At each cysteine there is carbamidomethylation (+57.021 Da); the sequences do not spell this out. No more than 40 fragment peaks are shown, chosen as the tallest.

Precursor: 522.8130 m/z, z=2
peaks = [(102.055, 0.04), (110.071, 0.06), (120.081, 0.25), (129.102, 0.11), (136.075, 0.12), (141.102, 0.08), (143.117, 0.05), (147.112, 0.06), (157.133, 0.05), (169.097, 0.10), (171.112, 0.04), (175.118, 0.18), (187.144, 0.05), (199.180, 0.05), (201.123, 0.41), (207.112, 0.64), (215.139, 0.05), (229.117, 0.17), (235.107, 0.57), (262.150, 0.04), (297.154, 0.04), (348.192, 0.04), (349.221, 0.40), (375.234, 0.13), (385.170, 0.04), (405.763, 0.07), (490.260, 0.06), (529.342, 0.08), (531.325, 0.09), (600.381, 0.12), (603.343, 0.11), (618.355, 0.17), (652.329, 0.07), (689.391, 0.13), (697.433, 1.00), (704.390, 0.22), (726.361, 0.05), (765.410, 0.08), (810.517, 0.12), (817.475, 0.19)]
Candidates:
* SFLPAQLLR: 99%
PTMs: none
Elemental formula: C49H81N13O12
Calculated monoisotopic mass: 1043.6128 Da
Mass error: -1.3 ppm
Share of listed intensity explained: 58%
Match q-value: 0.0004
Protein: Amino acid transporter heavy chain SLC3A2 (SLC3A2, P08195)
Location: 443-451
Species: Homo sapiens
Peptide ends: one end was not made by the enzyme
Stretches of unproven order: S1-F2, Q6-L8
Fragment matches: 175.118 is y1; 529.342 is y4; 600.381 is y5; 697.433 is y6; 349.221 is y6++; 810.517 is y7; 405.763 is y7++; 235.107 is b2; 348.192 is b3; 207.112 is a2; 141.102 is PA-CO internal; 169.097 is PA internal; 297.154 is PAQ internal; 120.081 is imm(F)

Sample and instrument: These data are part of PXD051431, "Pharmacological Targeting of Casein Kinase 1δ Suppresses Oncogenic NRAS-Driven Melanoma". Taxon: Homo sapiens. The digestion used trypsin. The instrument was Q Exactive, and the fragmentation method was HCD.